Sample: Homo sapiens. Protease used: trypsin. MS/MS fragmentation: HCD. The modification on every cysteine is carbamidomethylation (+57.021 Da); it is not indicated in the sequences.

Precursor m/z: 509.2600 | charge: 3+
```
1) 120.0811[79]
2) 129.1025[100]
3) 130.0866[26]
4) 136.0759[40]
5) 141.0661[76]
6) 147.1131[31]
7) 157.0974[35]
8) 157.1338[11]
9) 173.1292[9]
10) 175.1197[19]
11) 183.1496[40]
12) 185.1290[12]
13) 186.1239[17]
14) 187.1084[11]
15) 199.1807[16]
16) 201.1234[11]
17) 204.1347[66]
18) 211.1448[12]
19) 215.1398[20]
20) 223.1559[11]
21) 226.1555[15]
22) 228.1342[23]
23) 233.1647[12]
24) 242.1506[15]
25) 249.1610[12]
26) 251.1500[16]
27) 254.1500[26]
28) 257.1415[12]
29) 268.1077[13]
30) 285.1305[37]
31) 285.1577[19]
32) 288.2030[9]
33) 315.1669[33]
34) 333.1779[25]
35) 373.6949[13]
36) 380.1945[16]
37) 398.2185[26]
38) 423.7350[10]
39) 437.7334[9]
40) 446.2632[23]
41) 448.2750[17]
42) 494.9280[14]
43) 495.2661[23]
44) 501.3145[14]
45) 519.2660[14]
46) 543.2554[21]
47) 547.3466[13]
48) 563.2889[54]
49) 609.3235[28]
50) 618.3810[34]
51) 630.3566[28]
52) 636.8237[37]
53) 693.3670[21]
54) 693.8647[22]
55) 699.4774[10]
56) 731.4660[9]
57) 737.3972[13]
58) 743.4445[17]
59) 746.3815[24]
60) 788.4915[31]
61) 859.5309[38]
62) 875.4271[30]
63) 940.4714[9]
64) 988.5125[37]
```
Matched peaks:
y1	147.1131
y2	204.1347
y3	333.1779
y4	446.2632
y5	609.3235
y6	746.3815
y6^2	373.6949
y7	875.4271
y8	988.5125
y9^2	563.2889
y10^2	636.8237
y11^2	693.3670
b1	141.0661
b2	254.1500
y1-H2O	129.1025
y1-NH3	130.0866
y2-H2O	186.1239
y2-NH3	187.1084
y3-H2O	315.1669
a2	226.1555
internal-HL-CO	223.1559
internal-HL	251.1500
internal-HLE	380.1945
internal-LFH	398.2185
internal-LEHY	543.2554
Imm-F	120.0811
Imm-Y	136.0759
y11^2 iso1	693.8647
Shortlist:
1. [+43.0058]-PLFHLEHYIEGK	90%
Calculated mass: 1524.7725 Da; Bonds covered: 11 of 11; Measured neutral mass: 1524.758 Da; Stretches of unproven order: none